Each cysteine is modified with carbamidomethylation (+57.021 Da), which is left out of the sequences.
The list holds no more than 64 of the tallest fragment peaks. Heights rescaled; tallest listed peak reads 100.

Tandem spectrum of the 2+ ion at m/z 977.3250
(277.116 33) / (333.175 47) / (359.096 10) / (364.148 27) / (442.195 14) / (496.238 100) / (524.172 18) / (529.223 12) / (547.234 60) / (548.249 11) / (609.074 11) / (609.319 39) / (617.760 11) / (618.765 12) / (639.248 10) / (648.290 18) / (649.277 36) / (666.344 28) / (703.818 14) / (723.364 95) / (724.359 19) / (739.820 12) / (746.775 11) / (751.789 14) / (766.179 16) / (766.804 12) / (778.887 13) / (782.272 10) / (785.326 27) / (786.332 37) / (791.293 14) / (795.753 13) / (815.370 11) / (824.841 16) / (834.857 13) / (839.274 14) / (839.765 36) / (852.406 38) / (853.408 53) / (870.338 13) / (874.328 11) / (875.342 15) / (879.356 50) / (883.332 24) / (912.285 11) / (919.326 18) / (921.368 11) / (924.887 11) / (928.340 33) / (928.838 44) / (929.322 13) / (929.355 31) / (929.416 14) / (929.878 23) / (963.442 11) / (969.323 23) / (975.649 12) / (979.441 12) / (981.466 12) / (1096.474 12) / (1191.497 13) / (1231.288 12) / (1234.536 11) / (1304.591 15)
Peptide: FESCS(ph)S(ph)DEEGGLYEGK
P(correct): 98%
Formula: C74H110N18O38P2S | Calculated monoisotopic mass: 1952.6424 Da | Explained intensity: 40% | Backbone bonds with an ion: 10 of 15 | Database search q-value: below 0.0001 | Protein match: Regulator of G-protein signaling 12 (RGS12, O14924) | Location: 102-117 | Protein's organism: Homo sapiens | Precursor neutral mass: 1952.635 Da
Explained peaks:
277.116	b2
333.175	y3
364.148	b3
496.238	y4
524.172	b4
609.319	y5
666.344	y6
723.364	y7
746.775	y13-H3PO4 2+
795.753	y13 2+
839.274	y14 2+
852.406	y8
928.340	precursor-H3PO4 2+
928.838	precursor-H3PO4 2+ isotope
963.442	y9-H2O
1096.474	y10
1231.288	b9

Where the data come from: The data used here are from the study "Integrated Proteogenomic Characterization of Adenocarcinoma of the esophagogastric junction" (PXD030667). Material from Homo sapiens was analysed. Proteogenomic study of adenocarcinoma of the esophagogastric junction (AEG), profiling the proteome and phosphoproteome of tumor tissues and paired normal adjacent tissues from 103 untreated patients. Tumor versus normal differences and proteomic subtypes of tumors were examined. Digestion was done with trypsin. The mass spectrometer was autoflex.